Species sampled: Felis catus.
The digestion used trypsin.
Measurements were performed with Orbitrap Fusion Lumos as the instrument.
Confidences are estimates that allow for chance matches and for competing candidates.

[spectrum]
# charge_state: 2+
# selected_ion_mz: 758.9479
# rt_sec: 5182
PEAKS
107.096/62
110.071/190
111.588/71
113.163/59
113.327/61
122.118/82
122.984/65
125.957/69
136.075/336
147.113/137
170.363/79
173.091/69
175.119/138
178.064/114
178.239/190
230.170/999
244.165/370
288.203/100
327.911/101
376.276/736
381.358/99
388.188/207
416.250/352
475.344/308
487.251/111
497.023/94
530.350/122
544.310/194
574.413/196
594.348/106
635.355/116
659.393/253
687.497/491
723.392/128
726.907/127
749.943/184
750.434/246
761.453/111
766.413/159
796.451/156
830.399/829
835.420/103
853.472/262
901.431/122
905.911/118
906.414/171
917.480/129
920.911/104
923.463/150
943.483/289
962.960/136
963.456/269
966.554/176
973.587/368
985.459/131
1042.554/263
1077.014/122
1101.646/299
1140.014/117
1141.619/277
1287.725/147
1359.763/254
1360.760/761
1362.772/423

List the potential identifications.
{"[TMT6plex]-WQGNDIVVK[TMT6plex]": 0.99}

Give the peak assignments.
376.276 -> y1, 475.344 -> y2, 574.413 -> y3, 687.497 -> y4, 973.587 -> y7, 1101.646 -> y8, 416.250 -> b1, 544.310 -> b2, 830.399 -> b5, 943.483 -> b6, 1042.554 -> b7, 1141.619 -> b8, 749.943 -> prec-H2O^2+, 750.434 -> prec-NH3^2+, 230.170 -> cleaved tag

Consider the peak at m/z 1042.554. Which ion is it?
The signal at m/z 1042.554 is annotated b7: the first 7 residues (WQGNDIV), charge 1+.

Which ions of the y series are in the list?
y1, y2, y3, y4, y7 and y8.

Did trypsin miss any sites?
The peptide contains none.